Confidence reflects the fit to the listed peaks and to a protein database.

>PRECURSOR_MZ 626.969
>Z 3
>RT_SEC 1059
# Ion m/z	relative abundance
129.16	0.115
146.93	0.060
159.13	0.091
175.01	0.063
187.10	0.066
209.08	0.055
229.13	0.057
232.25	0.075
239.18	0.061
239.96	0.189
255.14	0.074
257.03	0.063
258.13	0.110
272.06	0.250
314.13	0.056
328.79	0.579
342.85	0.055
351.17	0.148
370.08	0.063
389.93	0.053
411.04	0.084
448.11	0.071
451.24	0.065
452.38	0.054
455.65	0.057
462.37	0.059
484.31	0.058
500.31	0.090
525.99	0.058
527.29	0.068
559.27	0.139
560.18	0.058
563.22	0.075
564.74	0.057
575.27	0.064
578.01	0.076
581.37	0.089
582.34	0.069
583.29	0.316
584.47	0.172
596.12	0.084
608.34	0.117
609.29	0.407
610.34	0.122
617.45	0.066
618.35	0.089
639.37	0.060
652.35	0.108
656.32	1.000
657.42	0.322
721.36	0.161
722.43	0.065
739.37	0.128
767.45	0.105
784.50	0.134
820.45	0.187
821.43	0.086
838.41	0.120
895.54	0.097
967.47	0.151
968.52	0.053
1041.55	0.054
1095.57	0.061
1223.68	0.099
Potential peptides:
#1 GGHVTEASVEQQPPTEGR: very high
Modified residues: none | Elemental formula: C77H123N25O30 | Source protein: Spectrin beta, non-erythrocytic 5 (Sptbn5, A0A571BF02) | Residues: 3541-3558 | Organism: Mus musculus | Precursor neutral mass: 1877.885 Da
Fragment assignments: 175.01: y1 | 232.25: y2 | 462.37: y4 | 559.27: y5 | 656.32: y6 | 328.79: y6²⁺ | 784.50: y7 | 1041.55: y9 | 608.34: y17³⁺ | 351.17: b4 | 581.37: b6 | 652.35: b7 | 739.37: b8 | 838.41: b9 | 967.47: b10 | 484.31: b10²⁺ | 1095.57: b11 | 1223.68: b12 | 639.37: y6-NH3 | 767.45: y7-NH3 | 895.54: y8-NH3 | 563.22: b6-H2O | 721.36: b8-H2O | 820.45: b9-H2O | 560.18: y5+i | 657.42: y6+i | 722.43: b8-H2O+i | 821.43: b9-H2O+i | 968.52: b10+i

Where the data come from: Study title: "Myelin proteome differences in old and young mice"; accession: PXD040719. Sample species: Mus musculus. The sample: strain: C57BL/6J; material: sciatic nerve myelin fraction (pooled nerves); extract: myelin isolated by sucrose gradient ultracentrifugation. Proteins were digested with trypsin. Instrument: Orbitrap Fusion Lumos; fragmentation: HCD. Fragment masses are of low resolution, good to about 0.5 m/z.